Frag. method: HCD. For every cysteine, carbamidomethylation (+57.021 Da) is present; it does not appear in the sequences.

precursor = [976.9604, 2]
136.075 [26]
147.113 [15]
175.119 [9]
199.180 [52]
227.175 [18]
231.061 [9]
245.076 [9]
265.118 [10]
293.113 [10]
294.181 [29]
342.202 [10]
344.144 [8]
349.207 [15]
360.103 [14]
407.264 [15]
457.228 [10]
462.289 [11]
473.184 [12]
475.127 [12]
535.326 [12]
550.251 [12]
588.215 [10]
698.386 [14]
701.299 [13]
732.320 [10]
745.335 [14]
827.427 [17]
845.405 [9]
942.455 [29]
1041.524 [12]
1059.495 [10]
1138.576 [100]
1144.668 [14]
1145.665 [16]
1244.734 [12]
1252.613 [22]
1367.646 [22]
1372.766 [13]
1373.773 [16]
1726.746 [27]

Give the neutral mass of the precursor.
Taking the proton mass 1.00728 off the m/z and then multiplying by 2 gives 1951.906 Da.

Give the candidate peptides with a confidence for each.
1) IIDDEDNPVDEYQIFK, 0.99

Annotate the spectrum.
147.113: y1, 294.181: y2, 407.264: y3, 535.326: y4, 698.386: y5, 827.427: y6, 942.455: y7, 1041.524: y8, 1138.576: y9, 1252.613: y10, 1367.646: y11, 1726.746: y14, 227.175: b2, 342.202: b3, 457.228: b4, 701.299: b6, 199.180: a2, 231.061: int(DD), 245.076: int(DE), 265.118: int(EY-CO), 293.113: int(EY), 344.144: int(IDD), 360.103: int(DDE), 473.184: int(IDDE), 475.127: int(DDED), 732.320: int(PVDEYQ), 136.075: Imm-Y

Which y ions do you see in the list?
y1, y2, y3, y4, y5, y6, y7, y8, y9, y10, y11 and y14.

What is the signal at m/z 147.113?
m/z 147.113 represents y1, namely the last residue (K), charge 1+.

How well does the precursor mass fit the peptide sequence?
The computed m/z is 976.9598; the error is therefore +0.6 ppm.